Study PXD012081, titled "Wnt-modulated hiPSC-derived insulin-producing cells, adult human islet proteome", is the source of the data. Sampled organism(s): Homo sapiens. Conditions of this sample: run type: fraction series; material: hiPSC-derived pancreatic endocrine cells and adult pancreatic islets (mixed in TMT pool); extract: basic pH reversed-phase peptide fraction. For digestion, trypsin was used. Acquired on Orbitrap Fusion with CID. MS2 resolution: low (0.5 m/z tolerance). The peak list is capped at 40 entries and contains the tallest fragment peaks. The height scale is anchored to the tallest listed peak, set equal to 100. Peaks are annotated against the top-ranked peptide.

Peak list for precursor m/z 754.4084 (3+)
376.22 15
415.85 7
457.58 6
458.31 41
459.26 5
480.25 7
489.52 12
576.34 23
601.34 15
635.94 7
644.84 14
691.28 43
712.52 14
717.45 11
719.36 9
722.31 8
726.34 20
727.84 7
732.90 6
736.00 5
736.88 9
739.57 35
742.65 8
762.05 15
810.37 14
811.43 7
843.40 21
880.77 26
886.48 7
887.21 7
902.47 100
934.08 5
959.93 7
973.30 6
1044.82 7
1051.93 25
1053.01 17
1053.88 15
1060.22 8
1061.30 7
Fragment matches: {"y1": 376.22, "y2": 489.52, "y3": 576.34, "y4": 739.57, "y5": 810.37, "y13²⁺": 902.47, "y14²⁺": 959.93, "b2": 458.31, "b5²⁺": 415.85, "b6²⁺": 480.25, "b8²⁺": 601.34, "b9²⁺": 644.84, "b10²⁺": 726.34, "b11²⁺": 762.05, "b13²⁺": 887.21, "y4-NH3": 722.31, "b9-H2O²⁺": 635.94, "b10-H2O²⁺": 717.45, "b2 M+1": 459.26, "y5 M+1": 811.43}
Candidate: (tmt)-IDTRN(deam)ELESYAYSLK(tmt) (prob. 0.95)
Chemical formula: C95[13C]8H163N21[15N]2O33
Precursor mass error: +1.8 ppm
Bonds covered: 11 of 14
Organism: Homo sapiens